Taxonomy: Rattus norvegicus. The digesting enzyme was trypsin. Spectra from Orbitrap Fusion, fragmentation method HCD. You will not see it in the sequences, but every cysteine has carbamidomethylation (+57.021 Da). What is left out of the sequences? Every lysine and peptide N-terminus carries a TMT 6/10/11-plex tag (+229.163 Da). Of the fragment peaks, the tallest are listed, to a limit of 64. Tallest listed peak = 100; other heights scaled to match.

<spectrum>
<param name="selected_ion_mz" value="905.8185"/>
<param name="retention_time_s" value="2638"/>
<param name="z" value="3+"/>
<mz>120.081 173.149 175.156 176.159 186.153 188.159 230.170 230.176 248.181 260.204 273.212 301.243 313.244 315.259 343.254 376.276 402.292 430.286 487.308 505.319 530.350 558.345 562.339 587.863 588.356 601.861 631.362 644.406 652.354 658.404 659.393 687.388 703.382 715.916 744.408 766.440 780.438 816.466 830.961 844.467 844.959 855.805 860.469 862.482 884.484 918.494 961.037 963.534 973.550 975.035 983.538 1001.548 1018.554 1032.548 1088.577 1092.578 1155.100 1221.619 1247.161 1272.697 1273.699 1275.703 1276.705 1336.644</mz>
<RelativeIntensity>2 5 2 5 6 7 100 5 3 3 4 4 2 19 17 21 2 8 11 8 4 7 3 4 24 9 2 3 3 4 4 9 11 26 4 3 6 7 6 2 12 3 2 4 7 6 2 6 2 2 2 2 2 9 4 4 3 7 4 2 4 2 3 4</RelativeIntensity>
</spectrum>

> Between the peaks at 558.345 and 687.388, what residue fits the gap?
The distance between the peaks is 129.043, which fits the residue mass of glutamate (E), 129.043.

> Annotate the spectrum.
y1 376.28
y2 505.32
y3 652.35
b1 343.25
b2 430.29
b3 487.31
b4 558.35
b5 687.39
b6 744.41
b8++ 601.86
b9++ 658.40
b10++ 715.92
b11++ 780.44
b12++ 844.96
b13++ 918.49
b14++ 975.04
b15++ 1032.55
y3-CH4SO 588.36
y4-CH4SO 703.38
y5-CH4SO 816.47
y6-CH4SO 963.53
y7-CH4SO 1092.58
y8-CH4SO 1221.62
y9-CH4SO 1336.64
a1 315.26
a2 402.29
a4 530.35
a5 659.39
precursor-CH4SO+++ 884.48
imm. F 120.08
tag ion 230.17

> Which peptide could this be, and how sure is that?
ISGAEGTKLDEEFLDM(ox)EK - 0.99

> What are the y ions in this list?
y1, y2 and y3.

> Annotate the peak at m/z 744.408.
That's b6 at m/z 744.408, in other words the first 6 residues (ISGAEG), charge 1+.

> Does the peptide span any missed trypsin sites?
1 altogether: after K8.

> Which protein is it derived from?
Endophilin-A3 (Sh3gl3, O35180), residues 21 to 38.